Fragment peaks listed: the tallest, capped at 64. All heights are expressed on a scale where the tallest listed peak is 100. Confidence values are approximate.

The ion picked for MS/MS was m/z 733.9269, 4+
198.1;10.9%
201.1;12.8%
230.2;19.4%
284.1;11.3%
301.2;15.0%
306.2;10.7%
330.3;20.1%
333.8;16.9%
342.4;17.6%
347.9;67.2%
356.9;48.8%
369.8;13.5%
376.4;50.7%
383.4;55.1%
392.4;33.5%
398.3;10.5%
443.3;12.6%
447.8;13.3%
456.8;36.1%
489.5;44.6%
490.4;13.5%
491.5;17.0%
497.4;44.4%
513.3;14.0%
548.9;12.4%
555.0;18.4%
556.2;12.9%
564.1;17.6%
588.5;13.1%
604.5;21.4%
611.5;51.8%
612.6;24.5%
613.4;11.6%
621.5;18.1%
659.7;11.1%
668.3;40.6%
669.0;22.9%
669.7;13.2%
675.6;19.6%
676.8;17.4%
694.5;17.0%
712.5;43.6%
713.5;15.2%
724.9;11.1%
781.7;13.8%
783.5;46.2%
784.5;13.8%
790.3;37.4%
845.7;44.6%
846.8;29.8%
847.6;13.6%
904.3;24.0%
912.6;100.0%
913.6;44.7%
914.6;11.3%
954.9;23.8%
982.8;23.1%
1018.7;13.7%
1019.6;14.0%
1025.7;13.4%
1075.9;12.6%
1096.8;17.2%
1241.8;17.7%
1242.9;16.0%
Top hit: [+229.1629]-APVNTAELTDLLIQQNHIGSVIK[+229.1629]
Match confidence: almost certain
Calculated mass: 2931.6799 Da | Precursor mass error: -0.5 ppm | Share of listed intensity explained: 59% | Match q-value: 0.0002 | From protein: BRCA2 and CDKN1A-interacting protein (BCCIP, Q9P287) | Residues whose order the peaks leave open: L12-Q15, I18-G19
Fragment assignments:
198.1;10.9% unknown
201.1;12.8% unknown
230.2;19.4% unknown
284.1;11.3% unknown
301.2;15.0% b1
306.2;10.7% unknown
330.3;20.1% unknown
333.8;16.9% unknown
342.4;17.6% unknown
347.9;67.2% unknown
356.9;48.8% b5++
369.8;13.5% unknown
376.4;50.7% y1
383.4;55.1% unknown
392.4;33.5% b6++
398.3;10.5% b2
443.3;12.6% unknown
447.8;13.3% unknown
456.8;36.1% b7++
489.5;44.6% y2
490.4;13.5% y2 M+1
491.5;17.0% unknown
497.4;44.4% b3
513.3;14.0% unknown
548.9;12.4% unknown
555.0;18.4% unknown
556.2;12.9% unknown
564.1;17.6% unknown
588.5;13.1% y3
604.5;21.4% unknown
611.5;51.8% b4
612.6;24.5% b4 M+1
613.4;11.6% unknown
621.5;18.1% unknown
659.7;11.1% unknown
668.3;40.6% unknown
669.0;22.9% unknown
669.7;13.2% unknown
675.6;19.6% y4
676.8;17.4% unknown
694.5;17.0% b5-H2O
712.5;43.6% b5
713.5;15.2% b5 M+1
724.9;11.1% unknown
781.7;13.8% unknown
783.5;46.2% b6
784.5;13.8% b6 M+1
790.3;37.4% y12++
845.7;44.6% y6
846.8;29.8% unknown
847.6;13.6% unknown
904.3;24.0% y14++
912.6;100.0% b7
913.6;44.7% b7 M+1
914.6;11.3% unknown
954.9;23.8% y15++
982.8;23.1% y7
1018.7;13.7% unknown
1019.6;14.0% unknown
1025.7;13.4% b8
1075.9;12.6% y17++
1096.8;17.2% y8
1241.8;17.7% b10
1242.9;16.0% b10 M+1

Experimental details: Material from Homo sapiens was analysed. Proteins were proteolysed with trypsin. Fragmentation was carried out by HCD, with Orbitrap Fusion as the instrument. The fragment scans are low resolution (about ±0.5 m/z).